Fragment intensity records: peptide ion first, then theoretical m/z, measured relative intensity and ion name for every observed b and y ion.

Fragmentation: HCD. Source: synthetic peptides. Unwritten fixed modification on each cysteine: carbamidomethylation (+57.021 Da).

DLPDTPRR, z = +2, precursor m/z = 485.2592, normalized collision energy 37
175.119	23	y1
229.118	4	b2
265.164	83	y4^2+
322.677	5	y5^2+
326.171	1	b3
371.204	100	y6^2+
427.746	44	y7^2+
529.320	11	y4
644.347	7	y5
741.400	20	y6
795.400	1	b7

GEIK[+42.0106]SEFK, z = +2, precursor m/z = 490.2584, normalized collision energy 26
147.113	11	y1
187.071	42	b2
294.181	23	y2
300.155	9	b3
340.684	4	y5^2+
397.226	74	y6^2+
423.224	5	y3
470.261	5	b4
510.256	58	y4
680.361	100	y5
793.445	89	y6

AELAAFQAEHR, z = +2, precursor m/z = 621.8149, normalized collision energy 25
175.119	15	y1
201.087	38	b2
312.178	15	y2
314.171	40	b3
385.208	27	b4
394.196	5	y6^2+
429.714	15	y7^2+
441.220	12	y3
456.245	22	b5
465.233	40	y8^2+
512.258	25	y4
521.775	100	y9^2+
586.296	12	y10^2+
603.314	12	b6
640.316	40	y5
731.372	5	b7
787.385	73	y6
802.409	2	b8
858.422	73	y7
929.459	55	y8
931.452	5	b9
1042.543	20	y9
1068.511	10	b10

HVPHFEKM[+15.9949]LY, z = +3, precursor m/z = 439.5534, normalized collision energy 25
182.081	100	y1
236.127	43	b4^2+
237.135	46	b2
295.165	24	y2
309.661	12	b5^2+
334.187	3	b3
374.182	9	b6^2+
423.707	15	y6^2+
438.230	17	b7^2+
442.201	4	y3
471.246	29	b4
492.236	7	y7^2+
511.747	12	b8^2+
540.763	16	y8^2+
568.289	36	b9^2+
570.296	11	y4
590.297	11	y9^2+
699.338	15	y5
846.407	16	y6
875.452	5	b7

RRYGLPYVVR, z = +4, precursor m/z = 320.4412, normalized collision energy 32
157.108	7	b2^2+
175.119	100	y1
267.151	75	b4^2+
274.187	85	y2
323.693	97	b5^2+
372.219	38	b6^2+
373.256	72	y3
533.294	15	b4
536.319	10	y4

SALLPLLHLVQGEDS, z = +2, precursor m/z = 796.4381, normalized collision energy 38
106.050	5	y1
159.076	43	b2
221.077	20	y2
272.160	100	b3
385.245	5	b4
407.141	1	y4
482.297	2	b5
535.199	3	y5
595.381	3	b6
634.268	1	y6
708.465	1	b7
845.524	4	b8
884.411	5	y8
958.608	3	b9
997.495	1	y9
1057.677	2	b10
1207.632	10	y11

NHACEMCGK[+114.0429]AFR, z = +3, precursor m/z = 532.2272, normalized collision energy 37
175.119	46	y1
252.109	61	b2
318.185	9	y4^2+
322.187	33	y2
323.146	33	b3
393.224	76	y3
426.711	6	y6^2+
483.177	38	b4
612.219	80	b5
635.362	39	y4
692.384	100	y5
743.260	20	b6
852.414	79	y6
960.312	6	b8
983.455	18	y7
1112.498	9	y8

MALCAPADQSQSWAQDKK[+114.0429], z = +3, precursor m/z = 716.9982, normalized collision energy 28
203.085	40	b2
261.156	25	y1
316.169	18	b3
389.251	10	y2
476.200	7	b4
504.278	17	y3
547.237	13	b5
632.336	18	y4
703.373	43	y5
715.327	8	b7
717.834	5	y11^2+
801.879	100	y13^2+
830.354	6	b8
837.398	41	y14^2+
889.453	30	y6
917.413	25	y15^2+
973.955	13	y16^2+
976.485	37	y7
1009.473	9	y17^2+
1104.543	7	y8
1191.575	14	y9
1602.751	5	y13

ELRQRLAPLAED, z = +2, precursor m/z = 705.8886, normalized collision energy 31
263.087	4	y2
334.124	5	y3
399.235	6	b3
434.262	5	b7^2+
447.209	1	y4
482.788	1	b8^2+
539.330	7	b9^2+
544.261	21	y5
574.849	12	b10^2+
584.825	4	y10^2+
615.298	5	y6
639.370	60	b11^2+
641.367	100	y11^2+
683.395	3	b5
796.479	2	b6
867.516	4	b7
1012.542	4	y9

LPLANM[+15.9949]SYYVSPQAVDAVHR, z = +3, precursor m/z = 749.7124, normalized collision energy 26
175.119	4	y1
211.144	3	b2
241.645	1	y4^2+
312.178	6	y2
324.228	2	b3
348.693	2	y6^2+
395.265	1	b4
411.246	3	y3
448.241	3	y8^2+
482.283	9	y4
496.767	100	y9^2+
509.308	1	b5
540.283	30	y10^2+
589.817	2	y11^2+
597.310	20	y5
656.344	2	b6
671.349	2	y12^2+
696.379	20	y6
743.376	4	b7
767.416	30	y7
796.397	2	y14^2+
895.474	10	y8
906.439	19	b8
926.936	2	y16^2+
962.455	2	y17^2+
992.527	46	y9
1018.997	3	y18^2+
1069.502	21	b9
1079.559	17	y10
1168.571	14	b10
1178.628	3	y11
1255.603	13	b11

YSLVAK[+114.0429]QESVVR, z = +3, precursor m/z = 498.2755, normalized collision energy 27
175.119	18	y1
230.648	2	y4^2+
251.103	53	b2
274.187	19	y2
364.187	15	b3
373.256	15	y3
388.719	3	b6^2+
460.288	69	y4
463.255	13	b4
480.267	45	y7^2+
515.786	100	y8^2+
517.269	2	b8^2+
534.292	4	b5
565.320	70	y9^2+
589.330	71	y5
621.862	63	y10^2+
665.378	52	y11^2+
717.389	81	y6
776.430	5	b6
904.489	2	b7
959.527	18	y7
1030.564	36	y8
1129.632	4	y9

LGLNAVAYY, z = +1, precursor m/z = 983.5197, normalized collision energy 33
171.113	26	b2
284.197	18	b3
345.145	26	y2
398.240	44	b4
469.277	100	b5
568.345	38	b6
639.382	28	b7
802.446	14	b8